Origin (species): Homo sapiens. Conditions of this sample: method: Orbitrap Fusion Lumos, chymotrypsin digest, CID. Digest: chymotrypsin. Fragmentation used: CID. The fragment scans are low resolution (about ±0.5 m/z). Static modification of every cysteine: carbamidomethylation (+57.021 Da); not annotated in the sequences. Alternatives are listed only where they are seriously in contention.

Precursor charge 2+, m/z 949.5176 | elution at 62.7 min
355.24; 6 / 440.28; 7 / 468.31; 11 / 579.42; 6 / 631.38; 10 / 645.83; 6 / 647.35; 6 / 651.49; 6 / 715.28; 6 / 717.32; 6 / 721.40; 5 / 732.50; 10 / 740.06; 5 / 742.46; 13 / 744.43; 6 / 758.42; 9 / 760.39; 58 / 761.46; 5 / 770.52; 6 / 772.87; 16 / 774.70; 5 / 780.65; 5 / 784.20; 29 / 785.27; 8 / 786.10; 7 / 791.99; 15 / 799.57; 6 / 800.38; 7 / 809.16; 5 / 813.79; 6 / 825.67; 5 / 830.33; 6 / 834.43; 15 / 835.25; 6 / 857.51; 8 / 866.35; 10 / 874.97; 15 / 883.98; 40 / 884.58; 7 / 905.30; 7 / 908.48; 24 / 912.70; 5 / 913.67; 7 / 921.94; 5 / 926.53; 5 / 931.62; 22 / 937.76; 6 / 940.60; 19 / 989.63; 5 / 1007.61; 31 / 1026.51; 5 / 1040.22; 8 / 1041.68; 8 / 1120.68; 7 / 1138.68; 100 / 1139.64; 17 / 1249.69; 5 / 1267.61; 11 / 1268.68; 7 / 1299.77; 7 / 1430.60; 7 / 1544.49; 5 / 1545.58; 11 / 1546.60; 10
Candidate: PSGILYEPPAEKEQKVL
Assignment confidence: 99%
Modified residues: none; Calculated monoisotopic mass: 1897.0197 Da; Precursor mass error: +0.5 ppm; Bonds covered: 8 of 16; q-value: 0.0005; Protein's organism: Homo sapiens; Measured neutral mass: 1897.021 Da; Specificity: one end was not made by the enzyme
Peak labels: y10 at 1138.68 | b7 at 760.39 | b16^2+ at 883.98 | b10-H2O at 1007.61 | parent-H2O^2+ at 940.60 | y10 M+1 at 1139.64 | y13^2+ at 772.87 | b15^2+ at 834.43 | b7-H2O at 742.46 | y11 at 1267.61 | b5 at 468.31 | b6 at 631.38 | a7 at 732.50 | b8 at 857.51 | y9 at 1041.68 | y10-H2O at 1120.68 | y11 M+1 at 1268.68 | a5 at 440.28 | b4 at 355.24 | y6 at 744.43 | b7 M+1 at 761.46 | y11-H2O at 1249.69